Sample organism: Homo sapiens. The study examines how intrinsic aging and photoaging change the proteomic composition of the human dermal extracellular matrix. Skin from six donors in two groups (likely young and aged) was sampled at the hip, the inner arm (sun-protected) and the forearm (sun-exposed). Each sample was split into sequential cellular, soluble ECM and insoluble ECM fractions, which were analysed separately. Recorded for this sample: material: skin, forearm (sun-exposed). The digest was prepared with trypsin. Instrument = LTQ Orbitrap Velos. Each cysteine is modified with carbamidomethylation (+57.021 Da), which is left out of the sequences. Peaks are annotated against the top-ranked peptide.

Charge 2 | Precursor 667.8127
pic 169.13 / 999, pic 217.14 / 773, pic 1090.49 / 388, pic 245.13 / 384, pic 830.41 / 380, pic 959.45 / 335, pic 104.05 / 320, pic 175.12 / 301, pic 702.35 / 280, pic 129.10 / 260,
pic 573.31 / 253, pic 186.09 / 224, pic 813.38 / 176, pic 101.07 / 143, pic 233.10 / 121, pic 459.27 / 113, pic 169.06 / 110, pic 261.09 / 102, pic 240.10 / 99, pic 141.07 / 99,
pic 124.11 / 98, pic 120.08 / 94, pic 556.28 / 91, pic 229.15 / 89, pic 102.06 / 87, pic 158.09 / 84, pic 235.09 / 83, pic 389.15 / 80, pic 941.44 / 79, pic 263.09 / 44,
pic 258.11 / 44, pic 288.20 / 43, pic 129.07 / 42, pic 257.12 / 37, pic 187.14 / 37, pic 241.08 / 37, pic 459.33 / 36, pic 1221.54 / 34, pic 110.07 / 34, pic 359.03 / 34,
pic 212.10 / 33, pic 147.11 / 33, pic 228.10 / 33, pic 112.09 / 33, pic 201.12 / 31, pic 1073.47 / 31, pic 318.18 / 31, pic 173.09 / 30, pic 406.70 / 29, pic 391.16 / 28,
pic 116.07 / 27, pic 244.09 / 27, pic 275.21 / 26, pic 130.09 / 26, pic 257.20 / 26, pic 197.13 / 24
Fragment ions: 101.07 [immonium Q], 102.06 [immonium E], 104.05 [immonium M], 112.09 [immonium R-NH3], 158.09 [y1-NH3], 175.12 [y1], 217.14 [a2], 233.10 [internal-ME-CO], 235.09 [internal-MM-CO], 240.10 [internal-EQ-H2O], 244.09 [internal-EN], 245.13 [b2], 258.11 [internal-EQ], 261.09 [internal-ME], 263.09 [internal-MM], 288.20 [y2], 389.15 [internal-MEQ], 406.70 [y7-H2O(2+)], 459.27 [y4], 556.28 [y5-NH3], 573.31 [y5], 702.35 [y6], 813.38 [y7-NH3], 830.41 [y7], 941.44 [y8-H2O], 959.45 [y8], 1073.47 [y9-NH3], 1090.49 [y9], 1221.54 [y10]
First choice: LMMEQENGNLR (very strong)
PTMs: none | Chemical formula: C53H91N17O19S2 | Monoisotopic mass: 1333.6119 Da | Error: -0.8 ppm | Share of listed intensity explained: 66% | Bond coverage: 9 of 10 | Organism: Homo sapiens | Measured neutral mass: 1333.611 Da